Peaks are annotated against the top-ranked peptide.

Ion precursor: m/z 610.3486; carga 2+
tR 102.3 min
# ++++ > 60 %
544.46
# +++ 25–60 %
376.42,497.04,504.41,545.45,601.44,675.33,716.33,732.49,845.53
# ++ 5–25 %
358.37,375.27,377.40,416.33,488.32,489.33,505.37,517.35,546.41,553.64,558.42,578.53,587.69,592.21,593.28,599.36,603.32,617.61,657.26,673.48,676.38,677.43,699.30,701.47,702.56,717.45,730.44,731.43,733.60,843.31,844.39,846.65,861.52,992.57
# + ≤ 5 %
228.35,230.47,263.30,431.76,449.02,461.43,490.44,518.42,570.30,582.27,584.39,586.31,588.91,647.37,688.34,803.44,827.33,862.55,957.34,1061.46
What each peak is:
376.42  y1
504.41  y2
617.61  y3
732.49  y4
845.53  y5
992.57  y6
497.04  y6^2
553.64  y7^2
228.35  b2
375.27  b3
488.32  b4
603.32  b5
716.33  b6
844.39  b7
586.31  b5-NH3
699.30  b6-NH3
358.37  y1-H2O or b3-NH3
601.44  precursor-H2O^2
377.40  y1 M+1
505.37  y2 M+1
717.45  b6 M+1
733.60  y4 M+1
846.65  y5 M+1
First choice: NLM(+15.99)IDIQK(+229.16)
Conf.: 0.99
Modified residues: oxidation on M3 and a TMT 6/10/11-plex tag on K8; Calculated monoisotopic mass: 1218.6845 Da; Error: -1.5 ppm; Explained intensity: 51%; From protein: Cell adhesion molecule 1 (Cadm1, Q8R5M8); Protein's organism: Mus musculus; Neutral mass: 1218.683 Da

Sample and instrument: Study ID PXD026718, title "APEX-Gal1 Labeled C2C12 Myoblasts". Species of origin: Mus musculus. Recorded for this sample: strain: C2C12; material: myoblast cells; treatment: APEX-galectin-1 proximity labeling; extract: streptavidin enrichment of biotinylated proteins. The digesting enzyme was trypsin. Spectra were acquired by CID fragmentation; the instrument was Orbitrap Fusion. Fragments were measured at unit resolution, so match them within 0.5 m/z.